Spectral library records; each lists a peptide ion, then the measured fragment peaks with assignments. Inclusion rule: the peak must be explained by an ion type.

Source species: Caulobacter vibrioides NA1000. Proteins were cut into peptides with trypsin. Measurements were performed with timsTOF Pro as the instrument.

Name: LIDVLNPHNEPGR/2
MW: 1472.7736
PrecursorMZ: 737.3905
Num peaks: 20
312.168 8 y(3)-17
328.186 11 internal IDV
329.194 17 y(3)
342.198 42 b(3)
441.271 13 b(4)
458.231 28 y(4)
460.720 9 y(8)^2
517.257 11 y(9)^2
554.344 9 b(5)
555.251 7 y(5)-17
566.801 20 y(10)^2
572.274 10 y(5)
624.314 7 y(11)^2
668.396 25 b(6)
672.346 10 y(12)-17^2
728.881 28 precursor-17^2
806.388 100 y(7)
920.434 69 y(8)
1145.583 5 b(10)
1247.619 6 y(11)
Probability: 0.99

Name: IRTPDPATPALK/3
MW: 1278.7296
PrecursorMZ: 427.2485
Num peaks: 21
252.134 5 internal PAT-18
253.170 5 b(2)-17
260.199 10 y(2)
270.146 12 internal PAT
270.194 4 b(2)
331.231 6 y(3)
343.246 8 a(3)
353.233 4 b(3)-18
354.218 5 b(3)-17
371.240 14 b(3)
410.275 4 y(4)-18
438.234 6 internal PATPA
470.235 12 internal RTPD
511.329 18 y(5)-18
529.328 15 y(5)
565.307 3 b(5)-18
582.356 7 y(6)-18
583.317 100 b(5)
600.362 13 y(6)
697.423 16 y(7)
751.410 4 b(7)
Probability: 0.99

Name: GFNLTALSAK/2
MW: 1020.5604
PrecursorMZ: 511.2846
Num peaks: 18
262.116 3 internal FN
286.174 5 internal LTA
305.182 7 y(3)
319.136 49 b(3)
400.220 9 internal NLTA
400.728 7 y(8)-17^2
409.236 6 y(8)^2
414.207 3 b(4)-18
418.265 38 y(4)
489.301 17 y(5)
516.243 5 b(5)-17
572.349 4 y(6)-18
590.347 100 y(6)
699.387 6 b(7)-18
703.436 52 y(7)
799.464 5 y(8)-18
800.456 54 y(8)-17
817.477 82 y(8)
Probability: 0.99